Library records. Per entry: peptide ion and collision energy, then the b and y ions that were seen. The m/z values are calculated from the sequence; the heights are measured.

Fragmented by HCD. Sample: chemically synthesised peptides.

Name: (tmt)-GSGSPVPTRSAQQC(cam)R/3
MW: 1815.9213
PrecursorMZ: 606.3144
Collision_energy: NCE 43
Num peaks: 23
175.119 24 y1
287.192 3 b1
335.150 3 y2
374.224 4 b2
431.245 9 b3
463.208 3 y3
518.277 100 b4
534.804 4 b9++
552.272 10 y9++
591.267 4 y4
613.838 2 b11++
615.330 1 b5
650.333 6 y11++
662.304 7 y5
677.867 9 b12++
693.849 2 y12++
714.398 19 b6
722.360 2 y13++
741.897 4 b13++
749.336 17 y6
765.876 4 y14++
821.912 7 b14++
1103.537 2 y9

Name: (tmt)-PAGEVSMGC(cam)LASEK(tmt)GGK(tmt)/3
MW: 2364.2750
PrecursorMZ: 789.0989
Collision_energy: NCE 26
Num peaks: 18
376.276 100 y1
398.260 67 b2
424.292 67 y4++
490.319 100 y3
532.329 67 y6++
584.324 100 b4
683.393 67 b5
732.916 67 y10++
770.425 67 b6
841.952 33 y12++
847.577 33 y4
891.486 33 y13++
938.489 33 b14++
984.518 67 y15++
1020.037 33 y16++
1063.651 67 y6
1118.517 33 b9
1134.688 33 y7

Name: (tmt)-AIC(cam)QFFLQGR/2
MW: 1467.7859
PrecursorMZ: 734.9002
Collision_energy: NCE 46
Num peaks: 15
175.119 47 y1
232.140 16 y2
301.207 100 b1
360.199 9 y3
414.291 63 b2
473.283 8 y4
574.322 51 b3
620.352 9 y5
702.381 65 b4
767.420 7 y6
849.449 23 b5
895.478 3 y7
996.517 6 b6
1055.509 5 y8
1168.593 3 y9

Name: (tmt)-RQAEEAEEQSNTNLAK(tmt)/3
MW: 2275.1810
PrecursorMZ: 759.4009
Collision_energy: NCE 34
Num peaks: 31
257.669 2 b2++
293.187 2 b3++
357.708 9 b4++
376.276 49 y1
386.271 4 b1
422.230 15 b5++
447.313 100 y2
457.748 8 b6++
522.270 27 b7++
552.814 1 y8++
560.397 37 y3
586.791 40 b8++
650.820 46 b9++
674.440 34 y4
694.336 23 b10++
714.410 3 b4
751.358 31 b11++
775.488 19 y5
801.881 14 b12++
843.452 3 b5
858.903 22 b13++
889.530 9 y6
914.489 2 b6
915.445 10 b14++
950.964 2 b15++
976.562 9 y7
1043.532 5 b7
1104.621 3 y8
1172.574 5 b8
1300.633 2 b9
1387.665 1 b10

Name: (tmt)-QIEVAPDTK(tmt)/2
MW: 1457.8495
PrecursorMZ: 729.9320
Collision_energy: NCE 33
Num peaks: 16
345.205 1 y4++
358.229 73 b1
376.276 17 y1
471.313 32 b2
477.323 100 y2
592.350 4 y3
600.355 61 b3
689.403 82 y4
699.424 52 b4
760.440 41 y5
770.461 54 b5
859.509 16 y6
982.541 25 b7
988.551 15 y7
1083.588 2 b8
1101.635 15 y8

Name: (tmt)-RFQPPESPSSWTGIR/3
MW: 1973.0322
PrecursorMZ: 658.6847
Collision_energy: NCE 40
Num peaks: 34
175.119 100 y1
193.639 23 b1++
267.173 8 b2++
288.203 6 y2
331.203 39 b3++
379.729 55 b4++
386.271 17 b1
428.256 30 b5++
446.272 22 y4
452.238 5 y8++
492.777 53 b6++
533.340 39 b2
536.293 23 b7++
584.819 4 b8++
628.335 15 b9++
632.352 21 y5
657.328 7 y12++
661.398 37 b3
671.851 15 b10++
719.383 39 y6
758.451 4 b4
764.891 4 b11++
806.416 65 y7
843.925 4 b13++
855.504 4 b5
900.468 4 b14++
903.468 79 y8
984.546 23 b6
990.500 51 y9
1071.578 14 b7
1119.543 22 y10
1216.596 31 y11
1313.648 17 y12
1342.695 4 b10

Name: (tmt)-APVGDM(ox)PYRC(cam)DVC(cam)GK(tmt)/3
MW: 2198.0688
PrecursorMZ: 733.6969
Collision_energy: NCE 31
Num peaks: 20
301.207 64 b1
376.276 4 y1
398.260 1 b2
433.297 10 y2
497.328 4 b3
554.350 1 b4
562.281 3 y7++
593.328 16 y3
616.818 4 b9++
669.377 100 b5
692.396 29 y4
696.834 1 b10++
754.347 23 b11++
765.857 85 y10++
803.881 3 b12++
807.423 5 y5
816.412 11 b6
851.881 5 y12++
949.942 52 y14++
967.454 10 y6

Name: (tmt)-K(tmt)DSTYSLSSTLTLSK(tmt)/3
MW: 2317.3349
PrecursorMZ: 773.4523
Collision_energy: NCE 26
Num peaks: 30
294.218 1 b1++
339.223 1 y4++
351.731 27 b2++
376.276 40 y1
395.247 3 b3++
445.771 7 b4++
463.308 100 y2
527.303 15 b5++
570.819 26 b6++
576.392 57 y3
627.361 40 b7++
670.877 43 b8++
677.440 100 y4
702.455 3 b2
714.393 29 b9++
764.917 63 b10++
765.435 74 y12++
790.524 36 y5
821.459 46 b11++
871.982 34 b12++
891.571 14 y6
928.524 11 b13++
972.041 6 b14++
978.603 13 y7
1053.598 2 b5
1065.635 13 y8
1140.630 2 b6
1178.719 2 y9
1265.751 2 y10
1340.746 1 b8

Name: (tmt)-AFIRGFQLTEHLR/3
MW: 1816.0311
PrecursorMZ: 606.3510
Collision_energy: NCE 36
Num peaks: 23
175.119 100 y1
288.203 15 y2
301.207 10 b1
328.180 3 y5++
359.234 12 b4++
425.262 23 y3
448.276 13 b2
461.279 5 b6++
522.285 2 y8++
525.308 7 b7++
554.305 7 y4
561.360 11 b3
581.850 7 b8++
632.374 10 b9++
655.352 21 y5
696.896 66 b10++
758.923 7 y12++
765.425 34 b11++
768.436 16 y6
821.967 22 b12++
896.495 13 y7
1100.585 16 y9
1392.784 9 b10

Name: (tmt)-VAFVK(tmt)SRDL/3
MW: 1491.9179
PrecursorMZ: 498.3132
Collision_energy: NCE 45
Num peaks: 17
132.102 7 y1
202.119 5 y3++
247.129 6 y2
329.239 58 b1
400.276 100 b2
403.230 4 y3
473.798 3 y6++
490.262 12 y4
502.339 36 b5++
545.855 14 b6++
547.344 90 b3
582.851 15 y8++
646.413 21 b4
847.520 6 y5
946.588 3 y6
1093.657 3 y7
1164.694 9 y8